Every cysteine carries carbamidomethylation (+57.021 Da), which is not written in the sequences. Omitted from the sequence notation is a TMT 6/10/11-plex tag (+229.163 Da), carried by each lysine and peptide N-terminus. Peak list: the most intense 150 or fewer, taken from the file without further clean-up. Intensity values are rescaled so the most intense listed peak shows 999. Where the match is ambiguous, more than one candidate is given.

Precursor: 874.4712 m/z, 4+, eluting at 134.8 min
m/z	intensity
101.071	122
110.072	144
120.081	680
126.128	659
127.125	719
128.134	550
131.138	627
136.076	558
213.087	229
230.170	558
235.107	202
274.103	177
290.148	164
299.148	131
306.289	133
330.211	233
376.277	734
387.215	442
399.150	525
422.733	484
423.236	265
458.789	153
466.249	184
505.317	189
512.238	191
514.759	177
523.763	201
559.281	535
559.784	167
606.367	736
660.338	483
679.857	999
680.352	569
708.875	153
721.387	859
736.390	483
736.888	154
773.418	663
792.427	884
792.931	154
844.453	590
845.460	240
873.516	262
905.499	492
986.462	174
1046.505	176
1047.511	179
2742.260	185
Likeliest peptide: VESDIASDAQLLLYAFLPDGEIIADTEK - 0.90
Modified residues: only the fixed ones
Formula: C152[13C]8H254N32[15N]2O52
Mass error: +2.0 ppm
Intensity explained: 65%
Cleavages seen: 11 of 27
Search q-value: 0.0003
Protein match: Pregnancy zone protein-like (PZP, A0ABI7YCX2)
Residues: 528-555
Residues whose order the peaks leave open: V1-D4, S7-D8, A9-L17, P18-I22
Fragment matches: {"101.07": "imm Q", "120.08": "imm F", "126.13": "reporter", "127.13": "reporter", "128.13": "reporter", "131.14": "reporter", "136.08": "imm Y", "213.09": "int PD", "230.17": "whole tag", "235.11": "int YA", "274.10": "int ASD", "376.28": "y1+", "399.15": "int PDGE", "505.32": "y2+", "606.37": "y3+", "660.34": "b4+", "708.88": "y11++", "721.39": "y4+", "773.42": "b5+", "792.43": "y5+", "844.45": "b6+", "845.46": "b6+ M+1", "905.50": "y6+", "1046.51": "b8+", "1047.51": "b8+ M+1"}

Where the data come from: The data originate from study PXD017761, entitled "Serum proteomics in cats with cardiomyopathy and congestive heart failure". Source species: Felis catus. The study looks for serum protein biomarkers of feline primary cardiomyopathy with congestive heart failure. Serum from cats with cardiomyopathy and congestive heart failure, cats with asymptomatic cardiomyopathy and healthy cats was compared by TMT-based quantitative proteomics. Each run is a TMT sixplex pool of five samples plus a pooled internal standard. Sample conditions: material: serum. Protein digestion was performed with trypsin. MS used: Q Exactive.